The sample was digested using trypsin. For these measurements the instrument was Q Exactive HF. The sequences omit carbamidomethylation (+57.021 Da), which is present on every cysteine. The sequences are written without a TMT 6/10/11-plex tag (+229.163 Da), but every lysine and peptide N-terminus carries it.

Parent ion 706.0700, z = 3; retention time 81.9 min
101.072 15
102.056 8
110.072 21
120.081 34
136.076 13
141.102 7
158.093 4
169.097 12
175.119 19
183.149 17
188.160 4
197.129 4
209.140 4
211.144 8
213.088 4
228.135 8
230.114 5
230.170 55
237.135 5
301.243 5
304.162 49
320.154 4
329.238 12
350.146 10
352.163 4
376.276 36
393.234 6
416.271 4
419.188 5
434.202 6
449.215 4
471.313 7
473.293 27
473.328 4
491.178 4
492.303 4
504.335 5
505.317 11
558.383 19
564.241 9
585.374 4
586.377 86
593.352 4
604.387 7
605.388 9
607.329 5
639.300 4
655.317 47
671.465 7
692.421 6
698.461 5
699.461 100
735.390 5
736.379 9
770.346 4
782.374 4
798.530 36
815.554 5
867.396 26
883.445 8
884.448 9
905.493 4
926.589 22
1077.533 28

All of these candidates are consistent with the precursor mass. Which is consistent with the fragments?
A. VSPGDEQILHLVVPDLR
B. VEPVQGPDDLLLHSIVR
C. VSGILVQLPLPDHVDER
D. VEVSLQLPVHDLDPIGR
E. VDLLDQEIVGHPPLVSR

Select C (VSGILVQLPLPDHVDER).

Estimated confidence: 99%
Ions assigned:
175.12 y1 +R
304.16 y2 +E
419.19 y3 +D
655.32 y5 +HV
770.35 y6 +D
867.40 y7 +P
434.20 y7 2+
1077.53 y9 +PL
329.24 b1 +V
416.27 b2 +S
473.29 b3 +G
586.38 b4 +I
699.46 b5 +L
798.53 b6 +V
926.59 b7 +Q
158.09 y1-NH3
301.24 a1
558.38 a4
671.47 a5
183.15 internal LP-CO
209.14 internal HV-CO
211.14 internal LP
213.09 internal PD
228.14 internal VQ
237.14 internal HV
350.15 internal PDH
352.16 internal DHV
449.22 internal PDHV
564.24 internal PDHVD
101.07 Imm-Q
102.06 Imm-E
110.07 Imm-H
230.17 cleaved tag